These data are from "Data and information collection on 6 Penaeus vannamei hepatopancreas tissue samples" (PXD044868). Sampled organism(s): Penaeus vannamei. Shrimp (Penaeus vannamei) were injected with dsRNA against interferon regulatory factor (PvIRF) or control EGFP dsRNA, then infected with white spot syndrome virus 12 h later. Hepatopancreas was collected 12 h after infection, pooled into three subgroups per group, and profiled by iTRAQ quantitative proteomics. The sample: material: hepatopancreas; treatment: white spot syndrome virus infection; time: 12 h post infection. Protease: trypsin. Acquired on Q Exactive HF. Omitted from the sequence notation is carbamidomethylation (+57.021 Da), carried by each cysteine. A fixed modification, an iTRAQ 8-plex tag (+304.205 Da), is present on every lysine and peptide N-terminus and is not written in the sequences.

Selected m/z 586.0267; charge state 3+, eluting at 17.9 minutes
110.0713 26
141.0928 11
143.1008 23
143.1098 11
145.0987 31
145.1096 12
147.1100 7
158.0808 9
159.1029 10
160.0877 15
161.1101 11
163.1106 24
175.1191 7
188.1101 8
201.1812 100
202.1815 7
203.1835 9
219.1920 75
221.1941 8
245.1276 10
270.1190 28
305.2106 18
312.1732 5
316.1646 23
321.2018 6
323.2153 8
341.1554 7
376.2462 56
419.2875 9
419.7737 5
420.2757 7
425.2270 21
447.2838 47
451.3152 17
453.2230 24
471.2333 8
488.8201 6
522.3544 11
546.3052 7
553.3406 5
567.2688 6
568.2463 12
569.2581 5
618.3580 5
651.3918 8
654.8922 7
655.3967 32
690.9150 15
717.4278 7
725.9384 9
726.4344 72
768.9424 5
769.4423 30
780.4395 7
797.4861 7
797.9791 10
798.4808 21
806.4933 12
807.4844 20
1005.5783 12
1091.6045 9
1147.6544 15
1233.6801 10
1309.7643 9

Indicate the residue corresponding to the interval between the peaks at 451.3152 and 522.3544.
Spacing 71.0392 -> alanine (A), residue mass 71.0371.

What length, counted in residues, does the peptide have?
It has 8 residues.

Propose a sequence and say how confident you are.
AAPKEEAK
Confidence in the match: almost certain

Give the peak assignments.
mz,ion
305.2106,tag ion
376.2462,b1
419.2875,a2
447.2838,b2
451.3152,y1
488.8201,b4++
522.3544,y2
553.3406,b5++
651.3918,y3
655.3967,y6++
690.9150,y7++
780.4395,y4

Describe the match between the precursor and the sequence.
Error -4.3 ppm vs. calculated m/z 586.0292.

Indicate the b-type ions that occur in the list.
b1, b2, b4 and b5.